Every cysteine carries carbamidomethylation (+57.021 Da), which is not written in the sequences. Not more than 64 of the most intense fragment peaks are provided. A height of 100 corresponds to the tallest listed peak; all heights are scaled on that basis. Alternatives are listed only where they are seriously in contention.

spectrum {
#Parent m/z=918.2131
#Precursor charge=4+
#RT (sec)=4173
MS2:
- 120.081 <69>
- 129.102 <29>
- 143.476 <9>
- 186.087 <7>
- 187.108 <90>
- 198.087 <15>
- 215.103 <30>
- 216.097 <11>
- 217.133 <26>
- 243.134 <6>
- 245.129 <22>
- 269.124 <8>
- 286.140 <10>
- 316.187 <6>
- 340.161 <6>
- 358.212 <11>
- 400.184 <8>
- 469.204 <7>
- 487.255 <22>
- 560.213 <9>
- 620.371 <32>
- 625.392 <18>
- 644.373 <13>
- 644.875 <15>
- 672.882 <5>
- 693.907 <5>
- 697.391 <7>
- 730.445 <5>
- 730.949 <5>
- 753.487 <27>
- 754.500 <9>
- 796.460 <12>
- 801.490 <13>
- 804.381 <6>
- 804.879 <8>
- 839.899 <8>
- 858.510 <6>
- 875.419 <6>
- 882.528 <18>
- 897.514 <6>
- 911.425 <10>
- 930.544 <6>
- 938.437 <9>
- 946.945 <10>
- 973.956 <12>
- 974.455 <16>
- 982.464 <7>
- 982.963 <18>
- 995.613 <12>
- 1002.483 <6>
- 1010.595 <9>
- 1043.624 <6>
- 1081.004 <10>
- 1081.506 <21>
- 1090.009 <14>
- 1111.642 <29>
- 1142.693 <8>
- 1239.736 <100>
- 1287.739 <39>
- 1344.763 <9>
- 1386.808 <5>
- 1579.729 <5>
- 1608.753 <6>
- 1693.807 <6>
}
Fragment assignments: none
ID: unassigned

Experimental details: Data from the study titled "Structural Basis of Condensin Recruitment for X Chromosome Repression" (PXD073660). Organism of origin: Caenorhabditis elegans. Sample details: treatment: BS3 cross-linking; dose: 0.5 mM BS3; extract: in-gel trypsin digest of cross-linked bands. Proteins were subjected to digestion with trypsin. Instrument used: Orbitrap Ascend.